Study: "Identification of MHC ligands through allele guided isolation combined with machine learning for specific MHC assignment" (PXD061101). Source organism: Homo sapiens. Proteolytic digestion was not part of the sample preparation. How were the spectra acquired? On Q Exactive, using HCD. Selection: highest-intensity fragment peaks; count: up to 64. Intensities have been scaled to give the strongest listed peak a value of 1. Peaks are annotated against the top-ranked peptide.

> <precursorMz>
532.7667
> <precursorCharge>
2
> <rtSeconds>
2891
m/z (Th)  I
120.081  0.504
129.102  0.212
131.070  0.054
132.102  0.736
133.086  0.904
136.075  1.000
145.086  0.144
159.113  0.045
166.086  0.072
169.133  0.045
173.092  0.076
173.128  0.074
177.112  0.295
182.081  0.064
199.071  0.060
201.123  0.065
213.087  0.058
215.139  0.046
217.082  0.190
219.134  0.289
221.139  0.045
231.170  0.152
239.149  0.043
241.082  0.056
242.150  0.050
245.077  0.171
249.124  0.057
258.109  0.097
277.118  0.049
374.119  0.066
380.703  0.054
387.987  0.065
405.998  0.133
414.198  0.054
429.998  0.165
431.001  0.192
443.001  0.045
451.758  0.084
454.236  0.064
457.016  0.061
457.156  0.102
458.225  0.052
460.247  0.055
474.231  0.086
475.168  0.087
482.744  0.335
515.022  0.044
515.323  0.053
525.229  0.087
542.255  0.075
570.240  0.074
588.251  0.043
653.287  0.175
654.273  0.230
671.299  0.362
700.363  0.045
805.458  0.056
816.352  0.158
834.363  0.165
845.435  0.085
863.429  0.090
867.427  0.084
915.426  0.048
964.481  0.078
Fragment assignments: [(132.102, "y1 +L"), (231.170, "y2 +V"), (414.198, "b4"), (542.255, "b5 +Q"), (671.299, "b6 +E"), (834.363, "b7 +Y"), (525.229, "b5-NH3"), (653.287, "b6-H2O"), (654.273, "b6-NH3"), (816.352, "b7-H2O"), (915.426, "b8-H2O"), (136.075, "immonium Y")]
Suggested sequence: QPSTQEYVL (99%)
Mods: none
Chemical formula: C47H73N11O17
Calculated monoisotopic mass: 1063.5186 Da
Error: +0.2 ppm
Bond coverage: 5 of 8
Observed mass: 1063.519 Da